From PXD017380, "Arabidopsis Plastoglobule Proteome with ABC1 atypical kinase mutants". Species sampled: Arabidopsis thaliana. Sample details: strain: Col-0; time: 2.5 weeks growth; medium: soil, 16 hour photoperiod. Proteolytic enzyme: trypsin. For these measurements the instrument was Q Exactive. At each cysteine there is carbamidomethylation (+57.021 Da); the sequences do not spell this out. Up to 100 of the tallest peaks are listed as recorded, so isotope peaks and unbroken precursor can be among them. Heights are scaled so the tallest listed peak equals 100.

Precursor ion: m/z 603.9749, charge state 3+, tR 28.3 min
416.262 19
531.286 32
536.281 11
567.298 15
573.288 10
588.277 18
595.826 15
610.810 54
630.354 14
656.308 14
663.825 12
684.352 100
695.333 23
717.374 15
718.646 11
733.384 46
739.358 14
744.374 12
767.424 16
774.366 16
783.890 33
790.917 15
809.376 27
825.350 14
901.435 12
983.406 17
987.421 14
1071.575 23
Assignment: GATNVFSGATHHVN(+0.98)GALR (confidence 90%)
Modifications: deamidation on N14 | Molecular formula: C77H120N26O25 | Precursor mass error: +6.1 ppm | Bond coverage: 7 of 17 | Precursor neutral mass: 1808.903 Da | Order not fixed by the main ion series: G1-V5, G8-H11, G15-R18
Matched peaks: 416.262: y4, 531.286: y5, 630.354: y6, 767.424: y7, 567.298: y11²⁺, 610.810: y12²⁺, 684.352: y13²⁺, 809.376: b17-H2O²⁺